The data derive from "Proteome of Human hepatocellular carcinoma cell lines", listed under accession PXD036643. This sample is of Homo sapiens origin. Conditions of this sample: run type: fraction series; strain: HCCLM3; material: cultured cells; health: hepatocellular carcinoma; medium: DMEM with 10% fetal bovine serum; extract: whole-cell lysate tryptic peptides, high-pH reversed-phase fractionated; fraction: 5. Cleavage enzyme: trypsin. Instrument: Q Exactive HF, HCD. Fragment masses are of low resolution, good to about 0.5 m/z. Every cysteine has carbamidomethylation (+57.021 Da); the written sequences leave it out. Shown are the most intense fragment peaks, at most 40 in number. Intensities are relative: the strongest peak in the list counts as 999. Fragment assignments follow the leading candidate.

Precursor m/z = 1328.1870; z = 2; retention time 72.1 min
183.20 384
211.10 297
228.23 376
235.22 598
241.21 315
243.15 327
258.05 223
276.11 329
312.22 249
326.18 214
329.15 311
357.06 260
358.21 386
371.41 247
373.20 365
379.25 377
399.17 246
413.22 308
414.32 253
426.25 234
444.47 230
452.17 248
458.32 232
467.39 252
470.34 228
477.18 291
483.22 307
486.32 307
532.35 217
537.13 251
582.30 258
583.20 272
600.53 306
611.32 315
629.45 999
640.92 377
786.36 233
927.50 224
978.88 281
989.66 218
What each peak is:
* 532.35 = y4
* 629.45 = y5 +P
* 927.50 = y8 +QGL
* 228.23 = b2 +IN
* 600.53 = b5 +NEE
* 211.10 = b2-NH3
* 582.30 = b5-H2O
* 583.20 = b5-NH3
Peptide candidates:
  INNEEIVSDPIYIEVQGLPHFTK (confidence 60%)
  something else (confidence 40%)
Measured neutral mass: 2654.359 Da